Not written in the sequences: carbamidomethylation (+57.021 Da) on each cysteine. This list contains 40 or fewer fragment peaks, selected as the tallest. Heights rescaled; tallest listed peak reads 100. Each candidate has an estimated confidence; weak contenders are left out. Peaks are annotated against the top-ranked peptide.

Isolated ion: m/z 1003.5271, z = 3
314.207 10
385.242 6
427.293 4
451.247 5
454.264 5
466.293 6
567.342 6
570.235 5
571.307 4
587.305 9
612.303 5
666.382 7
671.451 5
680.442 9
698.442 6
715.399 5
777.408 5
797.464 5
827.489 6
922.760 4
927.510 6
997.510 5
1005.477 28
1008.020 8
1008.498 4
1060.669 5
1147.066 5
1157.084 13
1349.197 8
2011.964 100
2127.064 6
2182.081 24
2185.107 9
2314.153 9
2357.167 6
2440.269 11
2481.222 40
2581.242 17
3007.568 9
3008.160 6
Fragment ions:
314.207: b3
385.242: int. LLTG
427.293: b4
567.342: b6-H2O
587.305: y4
680.442: b7-H2O
698.442: b7
827.489: b8
927.510: y7
997.510: p-H2O³⁺
1147.066: y20-H2O²⁺
2011.964: y17
2182.081: y19
2481.222: y22
First choice: TVLLTGLEGIPVDEETGEDLLNIHFQR
Reliability: 90%
Alternative assignments: nothing close
Modified residues: none; Formula: C133H214N34O45; Theoretical neutral mass: 3007.5502 Da; Bond coverage: 8 of 26; Source protein: N-myc-interactor (Nmi, O35309); Position in protein: 257-283; Species: Mus musculus; Precursor neutral mass: 3007.559 Da; Residues whose order the peaks leave open: T1-L3, G6-L7, G9-I10, P11-L20, L21-I23, H24-R27

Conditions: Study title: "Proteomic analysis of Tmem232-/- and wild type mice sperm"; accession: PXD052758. The sample derives from Mus musculus. Sperm lysed in 8 M urea with protease inhibitors, sonicated, BCA-quantified, trypsin-digested, TMT-labelled; UPLC coupled to timsTOF Pro; MaxQuant search against UniProt mouse. The sample: material: sperm from caudal epididymis; time: 8 weeks old; multiplexed genotypes: Tmem232 knockout and wild type. Digestion enzyme: trypsin. Analysis was carried out on timsTOF Pro. Charge deconvolution was applied to those fragments whose charge was readable.